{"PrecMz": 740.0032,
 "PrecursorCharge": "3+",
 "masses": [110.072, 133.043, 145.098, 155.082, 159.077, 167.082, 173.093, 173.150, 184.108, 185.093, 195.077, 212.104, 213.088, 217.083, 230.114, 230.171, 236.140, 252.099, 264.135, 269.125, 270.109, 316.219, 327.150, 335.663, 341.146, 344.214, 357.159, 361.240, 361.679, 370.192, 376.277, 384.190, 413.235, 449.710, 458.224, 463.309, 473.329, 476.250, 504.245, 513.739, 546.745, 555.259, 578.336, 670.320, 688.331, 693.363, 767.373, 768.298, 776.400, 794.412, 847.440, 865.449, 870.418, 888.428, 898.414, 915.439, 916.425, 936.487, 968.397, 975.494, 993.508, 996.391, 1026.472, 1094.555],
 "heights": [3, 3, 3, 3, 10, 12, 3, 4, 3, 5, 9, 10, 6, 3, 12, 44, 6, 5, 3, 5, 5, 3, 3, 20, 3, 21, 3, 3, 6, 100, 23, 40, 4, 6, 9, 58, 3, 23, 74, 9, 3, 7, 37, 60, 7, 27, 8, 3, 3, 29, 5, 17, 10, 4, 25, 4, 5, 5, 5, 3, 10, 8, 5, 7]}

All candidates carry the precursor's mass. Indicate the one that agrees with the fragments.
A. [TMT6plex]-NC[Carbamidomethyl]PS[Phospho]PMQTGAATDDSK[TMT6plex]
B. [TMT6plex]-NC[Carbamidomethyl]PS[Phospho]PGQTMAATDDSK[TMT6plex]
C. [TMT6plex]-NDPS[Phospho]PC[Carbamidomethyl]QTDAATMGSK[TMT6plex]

A ([TMT6plex]-NC[Carbamidomethyl]PS[Phospho]PMQTGAATDDSK[TMT6plex]). Matching b and y ions: 13 for A, 10 for B and 3 for C.

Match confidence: 0.99
Fragment ions:
504.245: b2
670.320: b4-98
463.309: y2
230.171: intact tag
578.336: y3
794.412: y5
693.363: y4
898.414: b6-98
476.250: a2
376.277: y1
344.214: b1
865.449: y6
230.114: QT internal
993.508: y8
212.104: QT-18 internal
159.077: TG internal
996.391: b6
767.373: b5-98
1094.555: y9
968.397: a6
1026.472: b7-98
847.440: y6-18
936.487: y7
768.298: b4
155.082: AT-18 internal
173.093: AT internal
776.400: y5-18
357.159: PMQ internal
217.083: TD internal
133.043: Imm-C(cam)
145.098: AT-28 internal
316.219: a1
975.494: y8-18